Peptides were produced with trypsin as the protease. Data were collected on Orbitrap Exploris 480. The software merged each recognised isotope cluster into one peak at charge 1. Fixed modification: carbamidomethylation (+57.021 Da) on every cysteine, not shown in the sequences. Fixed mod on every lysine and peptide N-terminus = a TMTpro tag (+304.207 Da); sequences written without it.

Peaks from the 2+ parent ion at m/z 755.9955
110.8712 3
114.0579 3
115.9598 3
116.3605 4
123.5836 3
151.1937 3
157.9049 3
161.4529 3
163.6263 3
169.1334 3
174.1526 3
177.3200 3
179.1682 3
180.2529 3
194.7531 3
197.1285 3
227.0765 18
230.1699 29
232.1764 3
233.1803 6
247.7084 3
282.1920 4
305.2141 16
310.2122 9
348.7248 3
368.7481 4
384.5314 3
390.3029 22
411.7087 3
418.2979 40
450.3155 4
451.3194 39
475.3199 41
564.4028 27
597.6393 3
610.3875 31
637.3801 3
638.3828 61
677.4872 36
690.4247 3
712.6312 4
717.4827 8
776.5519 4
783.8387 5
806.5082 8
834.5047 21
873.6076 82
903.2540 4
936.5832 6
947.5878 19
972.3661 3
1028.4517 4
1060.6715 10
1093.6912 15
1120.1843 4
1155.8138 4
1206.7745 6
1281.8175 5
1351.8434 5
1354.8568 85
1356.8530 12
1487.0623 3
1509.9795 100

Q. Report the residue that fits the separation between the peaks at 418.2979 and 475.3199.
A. The gap amounts to 57.0220; the matching residue is glycine (G) at residue mass 57.0215.

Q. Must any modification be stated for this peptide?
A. Nope.

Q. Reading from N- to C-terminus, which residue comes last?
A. K = lysine.

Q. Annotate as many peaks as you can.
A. [(451.3194, "y1"), (564.4028, "y2"), (677.4872, "y3"), (776.5519, "y4"), (873.6076, "y5"), (1093.6912, "y7"), (418.2979, "b1"), (475.3199, "b2"), (638.3828, "b3"), (834.5047, "b5"), (947.5878, "b6"), (1060.6715, "b7"), (390.3029, "a1"), (610.3875, "a3"), (806.5082, "a5"), (169.1334, "int. PV-CO"), (197.1285, "int. PV"), (310.2122, "int. PVL"), (305.2141, "whole tag")]

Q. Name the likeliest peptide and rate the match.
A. IGYPVLIK
Confidence: 99%

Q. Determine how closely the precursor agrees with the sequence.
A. The error is -1.0 ppm, given a calculated m/z of 755.9963.

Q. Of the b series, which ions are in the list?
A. b1, b2, b3, b5, b6 and b7.

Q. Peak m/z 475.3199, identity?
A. Ion b2 is the peak at m/z 475.3199: the first 2 residues (IG), charge 1+.

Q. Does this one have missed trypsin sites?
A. Missed sites: 0.